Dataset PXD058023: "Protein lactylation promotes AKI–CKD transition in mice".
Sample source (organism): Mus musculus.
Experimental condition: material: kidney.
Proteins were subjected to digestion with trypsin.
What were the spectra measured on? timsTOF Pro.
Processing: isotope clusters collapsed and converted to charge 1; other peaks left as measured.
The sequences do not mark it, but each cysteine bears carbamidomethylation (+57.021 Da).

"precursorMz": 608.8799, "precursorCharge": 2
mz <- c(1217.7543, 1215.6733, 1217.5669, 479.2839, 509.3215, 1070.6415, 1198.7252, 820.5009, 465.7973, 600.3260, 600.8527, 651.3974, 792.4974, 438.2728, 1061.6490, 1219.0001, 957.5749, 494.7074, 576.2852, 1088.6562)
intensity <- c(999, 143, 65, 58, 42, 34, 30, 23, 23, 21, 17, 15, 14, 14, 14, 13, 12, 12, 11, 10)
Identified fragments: b5 = 509.3215; b7 = 820.5009; b8 = 957.5749; b8^2 = 479.2839; b9 = 1070.6415; y7-NH3^2 = 438.2728
Top hit: RAPLAPK(+86.04)HIK
Estimated confidence: low, 40%